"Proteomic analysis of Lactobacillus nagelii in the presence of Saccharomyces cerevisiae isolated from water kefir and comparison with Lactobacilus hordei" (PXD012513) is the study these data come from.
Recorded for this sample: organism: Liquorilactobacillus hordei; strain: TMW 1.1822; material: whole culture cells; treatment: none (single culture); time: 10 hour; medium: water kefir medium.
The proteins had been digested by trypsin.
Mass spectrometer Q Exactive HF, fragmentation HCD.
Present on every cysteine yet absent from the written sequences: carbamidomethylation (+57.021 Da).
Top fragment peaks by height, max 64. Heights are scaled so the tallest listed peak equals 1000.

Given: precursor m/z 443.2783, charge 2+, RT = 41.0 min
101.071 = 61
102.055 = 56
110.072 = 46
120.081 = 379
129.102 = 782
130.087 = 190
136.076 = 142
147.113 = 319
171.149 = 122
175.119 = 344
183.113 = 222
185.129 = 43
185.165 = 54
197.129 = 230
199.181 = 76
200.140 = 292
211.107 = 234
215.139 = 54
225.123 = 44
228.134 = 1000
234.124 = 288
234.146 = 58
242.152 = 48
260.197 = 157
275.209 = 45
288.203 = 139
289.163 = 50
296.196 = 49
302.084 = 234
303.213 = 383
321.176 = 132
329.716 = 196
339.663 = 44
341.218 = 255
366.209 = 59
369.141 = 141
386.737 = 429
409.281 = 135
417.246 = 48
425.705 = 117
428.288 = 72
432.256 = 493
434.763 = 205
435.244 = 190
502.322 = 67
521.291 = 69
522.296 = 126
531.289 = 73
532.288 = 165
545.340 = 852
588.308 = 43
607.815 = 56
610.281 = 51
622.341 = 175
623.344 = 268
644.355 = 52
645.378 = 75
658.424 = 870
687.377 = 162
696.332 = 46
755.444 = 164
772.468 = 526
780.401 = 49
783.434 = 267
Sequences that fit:
#1 LNLIEKR | almost certain
Mods: none | Theoretical neutral mass: 884.5444 Da | Backbone bonds with an ion: 6 of 6 | Taxon: Liquorilactobacillus hordei | Precursor neutral mass: 884.542 Da | Residues the ladder does not order: none
Peak annotations: Imm-E at 102.055 | y1 at 175.119 | a2 at 200.140 | b2-NH3 at 211.107 | b2 at 228.134 | y2 at 303.213 | y5++ at 329.716 | b3 at 341.218 | y6++ at 386.737 | y3 at 432.256 | precursor-NH3++ at 434.763 | y4 at 545.340 | y5 at 658.424 | y6-NH3 at 755.444 | y6 at 772.468